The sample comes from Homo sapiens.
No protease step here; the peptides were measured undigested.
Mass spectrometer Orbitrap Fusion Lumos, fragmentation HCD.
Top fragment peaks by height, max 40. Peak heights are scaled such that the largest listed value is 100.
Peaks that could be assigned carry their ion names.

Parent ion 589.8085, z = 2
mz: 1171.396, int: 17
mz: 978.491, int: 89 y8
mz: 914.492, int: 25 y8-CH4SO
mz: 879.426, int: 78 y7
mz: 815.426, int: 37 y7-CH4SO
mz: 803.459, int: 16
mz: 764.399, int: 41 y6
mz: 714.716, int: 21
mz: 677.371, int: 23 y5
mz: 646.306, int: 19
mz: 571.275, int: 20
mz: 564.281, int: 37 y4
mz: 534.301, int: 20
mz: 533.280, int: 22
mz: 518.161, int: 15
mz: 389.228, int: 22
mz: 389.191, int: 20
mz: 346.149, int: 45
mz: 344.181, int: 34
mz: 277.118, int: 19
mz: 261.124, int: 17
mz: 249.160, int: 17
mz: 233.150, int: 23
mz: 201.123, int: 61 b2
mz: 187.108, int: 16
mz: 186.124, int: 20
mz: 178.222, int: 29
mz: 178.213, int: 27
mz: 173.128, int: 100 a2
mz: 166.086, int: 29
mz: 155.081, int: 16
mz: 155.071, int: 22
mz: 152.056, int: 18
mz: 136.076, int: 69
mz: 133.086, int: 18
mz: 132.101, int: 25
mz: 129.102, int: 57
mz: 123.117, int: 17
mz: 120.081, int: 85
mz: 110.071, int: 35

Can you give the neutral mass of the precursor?
The value is 1177.602 Da, the product of (m/z − 1.00728) and 2.

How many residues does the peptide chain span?
10 residues.

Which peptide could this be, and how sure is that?
SIVDSILM(ox)ER
Chance of being right: 99%
Runners-up: none found

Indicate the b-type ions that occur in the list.
b2.